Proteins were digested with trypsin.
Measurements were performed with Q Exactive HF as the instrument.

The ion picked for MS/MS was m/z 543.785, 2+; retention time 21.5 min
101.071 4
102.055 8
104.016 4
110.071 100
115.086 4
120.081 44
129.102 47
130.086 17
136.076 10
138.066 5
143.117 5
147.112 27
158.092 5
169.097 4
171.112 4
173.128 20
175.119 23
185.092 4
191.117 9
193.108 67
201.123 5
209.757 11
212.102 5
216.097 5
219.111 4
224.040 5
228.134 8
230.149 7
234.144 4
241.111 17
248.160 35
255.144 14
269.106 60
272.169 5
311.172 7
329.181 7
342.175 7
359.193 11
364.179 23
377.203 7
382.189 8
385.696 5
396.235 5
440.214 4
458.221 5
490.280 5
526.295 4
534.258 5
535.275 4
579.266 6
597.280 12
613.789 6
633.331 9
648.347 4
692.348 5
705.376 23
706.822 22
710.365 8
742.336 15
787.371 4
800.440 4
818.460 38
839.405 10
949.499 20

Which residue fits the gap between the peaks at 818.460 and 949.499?
It works out to 131.039, which fits methionine (M) (residue mass 131.040).

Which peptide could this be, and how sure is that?
HMIGGTLETK
Probability: 0.99

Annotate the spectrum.
ion	m/z
imm(E)	102.055
imm(H)	110.071
y1-H2O	129.102
y1-NH3	130.086
internal-IG-CO	143.117
y1	147.112
internal-IG	171.112
internal-GGT	216.097
internal-IGG	228.134
y2-H2O	230.149
a2	241.111
y2	248.160
b2	269.106
internal-IGGT	329.181
y3-H2O	359.193
b3-H2O	364.179
y3	377.203
b3	382.189
y4	490.280
b6-H2O	579.266
b6	597.280
b7-H2O	692.348
y7	705.376
b7	710.365
y8	818.460
b8	839.405
y9	949.499

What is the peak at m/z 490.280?
The ion at m/z 490.280 is y4, corresponding to the last 4 residues (LETK), charge 1+.

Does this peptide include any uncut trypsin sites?
No.

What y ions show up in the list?
y1, y2, y3, y4, y7, y8 and y9.

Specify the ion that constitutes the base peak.
The ion at m/z 110.071 is imm(H), corresponding to the immonium ion of histidine.